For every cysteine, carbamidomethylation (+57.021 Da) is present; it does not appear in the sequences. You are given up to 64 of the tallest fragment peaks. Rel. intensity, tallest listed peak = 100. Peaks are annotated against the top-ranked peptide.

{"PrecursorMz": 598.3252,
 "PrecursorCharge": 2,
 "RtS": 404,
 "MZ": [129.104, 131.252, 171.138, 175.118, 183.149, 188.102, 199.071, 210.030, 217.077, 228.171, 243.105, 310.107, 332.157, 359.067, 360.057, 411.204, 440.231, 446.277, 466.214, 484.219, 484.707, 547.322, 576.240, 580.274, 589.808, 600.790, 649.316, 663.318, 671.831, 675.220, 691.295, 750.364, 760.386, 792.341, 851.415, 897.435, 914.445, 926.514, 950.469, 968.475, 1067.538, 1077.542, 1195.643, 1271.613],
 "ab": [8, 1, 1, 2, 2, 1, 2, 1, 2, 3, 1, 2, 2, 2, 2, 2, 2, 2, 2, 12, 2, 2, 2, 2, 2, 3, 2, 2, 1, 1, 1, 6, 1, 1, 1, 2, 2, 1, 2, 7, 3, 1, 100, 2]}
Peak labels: 175.118 y1 +R, 649.316 y7, 750.364 y8 +T, 897.435 y9 +F, 968.475 y10 +A, 1067.538 y11 +V, 228.171 b2 +KV, 446.277 b4 +AF, 547.322 b5 +T, 950.469 y10-H2O, 589.808 p-NH3^2, 1195.643 p
Peptide: KVAFTGSTATGR
Reliability: 0.99
Calculated mass: 1194.6357 Da
Share of listed intensity explained: 67%
Cleavages seen: 6 of 11
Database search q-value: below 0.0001
Measured neutral mass: 1194.636 Da
Order taken from the database: G6-G11

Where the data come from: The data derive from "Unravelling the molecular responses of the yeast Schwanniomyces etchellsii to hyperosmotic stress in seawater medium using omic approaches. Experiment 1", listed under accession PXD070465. Sample conditions: organism: Schwanniomyces etchellsii; strain: CECT 11406; material: yeast cells. The protease used was trypsin. The mass spectrometer was TripleTOF 6600+.